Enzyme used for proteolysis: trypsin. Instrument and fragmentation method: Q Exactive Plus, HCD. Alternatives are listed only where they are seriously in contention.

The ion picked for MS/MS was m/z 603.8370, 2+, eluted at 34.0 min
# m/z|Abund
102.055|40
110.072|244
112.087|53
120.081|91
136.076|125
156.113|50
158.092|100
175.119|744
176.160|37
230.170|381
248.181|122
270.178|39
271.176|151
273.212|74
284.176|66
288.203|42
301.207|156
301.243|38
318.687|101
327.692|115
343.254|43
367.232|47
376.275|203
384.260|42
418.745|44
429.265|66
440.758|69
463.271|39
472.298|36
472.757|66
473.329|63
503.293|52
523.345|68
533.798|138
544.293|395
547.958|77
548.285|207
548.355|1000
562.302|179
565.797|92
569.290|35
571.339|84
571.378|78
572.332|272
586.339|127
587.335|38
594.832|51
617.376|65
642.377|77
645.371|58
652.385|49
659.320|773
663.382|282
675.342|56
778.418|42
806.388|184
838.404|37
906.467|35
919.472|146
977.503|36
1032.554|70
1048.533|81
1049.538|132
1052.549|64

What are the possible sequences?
{"[+229.1629]-AQDN[+0.9840]FLLR": "secure, 99%"}

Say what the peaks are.
R-NH3 immonium = 112.087; F immonium = 120.081; y_1-NH3 = 158.092; y_1 = 175.119; tag ion = 230.170; y_2-NH3 = 271.176; a_1 = 273.212; y_2 = 288.203; b_1 = 301.207; y_3-NH3 = 384.260; b_2 = 429.265; b_3 = 544.293; y_4 = 548.355; precursor-H2O++ = 594.832; b_4 = 659.320; y_5 = 663.382; b_5 = 806.388; y_7 = 906.467; b_6 = 919.472; b_7 = 1032.554

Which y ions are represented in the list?
y1, y2, y4, y5 and y7.

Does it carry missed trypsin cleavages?
None present.

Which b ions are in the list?
b1, b2, b3, b4, b5, b6 and b7.